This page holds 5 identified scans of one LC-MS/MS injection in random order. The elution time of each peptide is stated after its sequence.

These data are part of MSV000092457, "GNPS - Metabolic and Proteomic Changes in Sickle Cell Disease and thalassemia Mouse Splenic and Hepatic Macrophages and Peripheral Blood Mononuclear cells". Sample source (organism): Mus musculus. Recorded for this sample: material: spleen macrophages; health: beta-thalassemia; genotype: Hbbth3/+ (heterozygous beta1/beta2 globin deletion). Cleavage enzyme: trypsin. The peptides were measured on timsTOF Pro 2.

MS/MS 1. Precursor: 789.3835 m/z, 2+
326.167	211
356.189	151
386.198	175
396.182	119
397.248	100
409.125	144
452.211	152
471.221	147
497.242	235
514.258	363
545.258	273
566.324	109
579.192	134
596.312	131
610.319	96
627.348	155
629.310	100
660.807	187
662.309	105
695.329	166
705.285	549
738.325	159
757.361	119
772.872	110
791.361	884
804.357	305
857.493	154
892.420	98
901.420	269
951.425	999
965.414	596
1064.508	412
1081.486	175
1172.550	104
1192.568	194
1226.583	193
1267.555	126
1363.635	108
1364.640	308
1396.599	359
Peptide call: TLGNQIFVC(cam)GPDEK (prob. 0.99)
Assigned peaks: 514.26 b5, 545.26 y5, 610.32 b6-NH3, 627.35 b6, 705.29 y6, 804.36 y7, 951.43 y8, 1064.51 y9, 1192.57 y10, 1363.64 y12
RT: 25.9 min

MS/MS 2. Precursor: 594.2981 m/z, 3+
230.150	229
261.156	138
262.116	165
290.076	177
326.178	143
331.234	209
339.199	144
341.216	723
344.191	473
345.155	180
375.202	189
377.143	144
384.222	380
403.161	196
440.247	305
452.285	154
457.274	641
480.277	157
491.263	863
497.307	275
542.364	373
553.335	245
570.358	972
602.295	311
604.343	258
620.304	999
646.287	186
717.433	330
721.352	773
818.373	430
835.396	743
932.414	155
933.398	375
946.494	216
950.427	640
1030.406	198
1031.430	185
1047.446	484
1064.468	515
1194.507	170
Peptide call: TKNLLFNDNTEC(cam)LAK (prob. 0.99)
Assigned peaks: 230.15 b2, 261.16 internal-LF, 262.12 internal-FN, 326.18 b3-H2O, 331.23 y3, 341.22 internal-NLL, 344.19 b3, 375.20 internal-LFN, 377.14 internal-FND, 403.16 internal-EC(cam)L, 440.25 b4-NH3, 457.27 b4, 491.26 y4, 542.36 a5, 553.34 b5-NH3, 570.36 b5, 602.30 y5-H2O, 620.30 y5, 717.43 b6, 721.35 y6, 818.37 y7-NH3, 835.40 y7, 932.41 y8-H2O, 933.40 y8-NH3, 946.49 b8, 950.43 y8, 1047.45 y9-NH3, 1064.47 y9, 1194.51 y10-NH3
RT: 23.1 min

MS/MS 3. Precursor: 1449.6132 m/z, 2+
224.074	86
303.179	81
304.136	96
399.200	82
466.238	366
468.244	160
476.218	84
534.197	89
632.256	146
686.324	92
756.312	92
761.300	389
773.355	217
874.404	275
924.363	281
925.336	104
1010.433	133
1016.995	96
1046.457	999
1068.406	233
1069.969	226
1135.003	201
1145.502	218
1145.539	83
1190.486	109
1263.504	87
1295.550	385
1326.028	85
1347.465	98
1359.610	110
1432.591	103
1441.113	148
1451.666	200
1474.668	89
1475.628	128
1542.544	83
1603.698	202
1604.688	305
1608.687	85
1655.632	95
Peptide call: (pyro)-QVYEEEYGSNLEDDVVGDTSGYYQR (prob. 0.99)
Assigned peaks: 303.18 y2, 466.24 y3, 632.26 b5, 686.32 y5, 761.30 b6, 773.36 y6, 874.40 y7, 924.36 b7, 1046.46 y9, 1068.41 b9, 1145.54 y10, 1295.55 b11, 1359.61 y12, 1441.11 parent-NH3²⁺, 1474.67 y13, 1603.70 y14
RT: 37.4 min

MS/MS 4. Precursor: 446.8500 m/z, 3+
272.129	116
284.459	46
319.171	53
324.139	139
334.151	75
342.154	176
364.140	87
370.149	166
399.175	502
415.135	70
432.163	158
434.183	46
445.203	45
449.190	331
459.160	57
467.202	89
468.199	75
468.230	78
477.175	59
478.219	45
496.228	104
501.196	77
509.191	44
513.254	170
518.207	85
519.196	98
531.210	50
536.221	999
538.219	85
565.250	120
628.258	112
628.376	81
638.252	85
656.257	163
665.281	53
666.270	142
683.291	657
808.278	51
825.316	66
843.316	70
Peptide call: GHFGPC(cam)FSC(cam)NR (prob. 0.98)
Assigned peaks: 324.14 b3-H2O, 342.15 b3, 399.18 b4, 432.16 y3-NH3, 449.19 y3, 468.23 a5, 478.22 b5-H2O, 496.23 b5, 518.21 y4-H2O, 519.20 y4-NH3, 536.22 y4, 628.26 a6, 638.25 b6-H2O, 656.26 b6, 665.28 y5-H2O, 683.29 y5, 825.32 y6-H2O, 843.32 y6
RT: 16.1 min

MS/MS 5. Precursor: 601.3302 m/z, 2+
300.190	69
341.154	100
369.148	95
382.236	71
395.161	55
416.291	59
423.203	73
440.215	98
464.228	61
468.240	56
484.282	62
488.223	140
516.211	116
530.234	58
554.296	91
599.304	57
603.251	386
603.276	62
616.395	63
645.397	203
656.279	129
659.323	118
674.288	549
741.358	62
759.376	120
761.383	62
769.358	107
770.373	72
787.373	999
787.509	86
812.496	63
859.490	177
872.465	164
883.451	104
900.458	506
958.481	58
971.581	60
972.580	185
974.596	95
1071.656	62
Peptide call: SGSHFSAILLGL (prob. 0.99)
Assigned peaks: 341.15 a4, 369.15 b4, 603.25 b6, 656.28 b7-H2O, 674.29 b7, 759.38 a8, 769.36 b8-H2O, 787.37 b8, 872.47 a9, 900.46 b9
RT: 40.5 min